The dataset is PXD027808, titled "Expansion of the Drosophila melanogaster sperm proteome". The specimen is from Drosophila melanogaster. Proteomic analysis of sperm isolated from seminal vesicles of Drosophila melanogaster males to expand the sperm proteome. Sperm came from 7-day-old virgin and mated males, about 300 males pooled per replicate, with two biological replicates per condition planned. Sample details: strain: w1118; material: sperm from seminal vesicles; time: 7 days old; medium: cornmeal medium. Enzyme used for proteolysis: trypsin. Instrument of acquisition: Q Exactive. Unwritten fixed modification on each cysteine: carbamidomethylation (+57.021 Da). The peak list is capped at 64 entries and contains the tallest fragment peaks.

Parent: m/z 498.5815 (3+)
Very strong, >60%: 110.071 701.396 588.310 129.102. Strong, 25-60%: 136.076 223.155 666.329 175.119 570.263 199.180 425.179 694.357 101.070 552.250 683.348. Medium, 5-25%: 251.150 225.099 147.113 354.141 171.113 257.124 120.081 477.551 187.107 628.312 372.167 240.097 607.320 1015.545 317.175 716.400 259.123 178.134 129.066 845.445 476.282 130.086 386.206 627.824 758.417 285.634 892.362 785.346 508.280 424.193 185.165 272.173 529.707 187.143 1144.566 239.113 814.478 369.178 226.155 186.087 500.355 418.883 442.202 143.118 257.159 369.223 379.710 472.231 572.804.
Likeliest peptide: SHFVNQSSMTLSR, 90%
Elemental formula: C62H100N20O21S | Explained intensity: 21% | Bonds covered: 6 of 12 | Observed mass: 1492.723 Da | Order not shown by the fragments: S1-H2, V4-S7, T10-S12
Assignments: [(101.070, "immonium Q"), (110.071, "immonium H"), (120.081, "immonium F"), (175.119, "y1"), (225.099, "b2"), (372.167, "b3"), (476.282, "y4"), (607.320, "y5"), (694.357, "y6")]